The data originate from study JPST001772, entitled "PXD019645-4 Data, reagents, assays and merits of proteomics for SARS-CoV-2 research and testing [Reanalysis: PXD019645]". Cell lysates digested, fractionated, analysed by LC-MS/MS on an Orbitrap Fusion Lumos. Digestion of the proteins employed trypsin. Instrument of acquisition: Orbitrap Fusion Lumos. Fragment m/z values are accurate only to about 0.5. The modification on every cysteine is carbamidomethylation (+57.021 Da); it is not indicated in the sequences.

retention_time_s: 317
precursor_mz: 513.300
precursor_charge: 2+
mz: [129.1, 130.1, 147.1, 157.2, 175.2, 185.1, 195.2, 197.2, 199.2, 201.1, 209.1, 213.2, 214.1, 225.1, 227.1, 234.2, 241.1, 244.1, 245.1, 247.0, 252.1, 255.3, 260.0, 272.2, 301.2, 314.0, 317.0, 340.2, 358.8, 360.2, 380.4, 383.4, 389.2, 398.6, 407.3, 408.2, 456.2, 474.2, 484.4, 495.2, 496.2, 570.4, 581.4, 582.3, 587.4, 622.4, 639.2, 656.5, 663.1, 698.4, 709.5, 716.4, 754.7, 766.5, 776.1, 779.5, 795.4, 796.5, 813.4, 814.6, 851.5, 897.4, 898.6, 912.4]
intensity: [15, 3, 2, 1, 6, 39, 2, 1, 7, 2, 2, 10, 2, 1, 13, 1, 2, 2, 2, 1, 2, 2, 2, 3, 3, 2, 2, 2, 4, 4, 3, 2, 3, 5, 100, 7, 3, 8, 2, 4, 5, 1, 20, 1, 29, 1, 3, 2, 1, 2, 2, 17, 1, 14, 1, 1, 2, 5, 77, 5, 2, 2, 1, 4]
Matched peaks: 175.2 is y1, 272.2 is y2, 581.4 is y5, 766.5 is y7, 317.0 is b3, 851.5 is b8, 255.3 is y2-NH3, 582.3 is y5 isotope
Proposed peptide: KMGQPVLPR
Estimated probability: 90%
Could also be: none
Molecular formula: C45H80N14O11S
Intensity explained: 11%
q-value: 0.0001
Order taken from the database: K1-M2, P5-L7